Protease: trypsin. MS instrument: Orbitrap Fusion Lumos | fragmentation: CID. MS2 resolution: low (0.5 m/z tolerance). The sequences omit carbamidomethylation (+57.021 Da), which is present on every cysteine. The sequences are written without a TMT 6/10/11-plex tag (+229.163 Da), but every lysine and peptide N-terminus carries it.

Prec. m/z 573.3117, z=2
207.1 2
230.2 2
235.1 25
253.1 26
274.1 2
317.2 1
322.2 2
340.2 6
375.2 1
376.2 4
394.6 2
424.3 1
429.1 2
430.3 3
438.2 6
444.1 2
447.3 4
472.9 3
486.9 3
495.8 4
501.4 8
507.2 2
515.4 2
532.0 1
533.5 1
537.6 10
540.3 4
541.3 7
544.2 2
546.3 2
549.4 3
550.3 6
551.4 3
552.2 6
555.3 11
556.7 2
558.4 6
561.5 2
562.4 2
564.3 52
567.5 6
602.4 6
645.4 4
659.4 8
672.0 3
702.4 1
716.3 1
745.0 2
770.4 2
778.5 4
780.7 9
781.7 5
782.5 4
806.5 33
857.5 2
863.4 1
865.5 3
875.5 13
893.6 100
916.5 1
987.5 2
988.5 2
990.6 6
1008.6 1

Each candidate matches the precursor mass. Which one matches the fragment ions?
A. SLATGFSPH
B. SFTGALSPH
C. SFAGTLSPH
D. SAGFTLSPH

A.

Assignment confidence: 99%
What each peak is: [(235.1, "y2-H2O"), (253.1, "y2"), (340.2, "y3"), (430.3, "b2"), (501.4, "b3"), (544.2, "y5"), (564.3, "prec-H2O 2+"), (602.4, "b4"), (645.4, "y6"), (659.4, "b5"), (778.5, "a6"), (806.5, "b6"), (865.5, "a7"), (875.5, "b7-H2O"), (893.6, "b7"), (990.6, "b8")]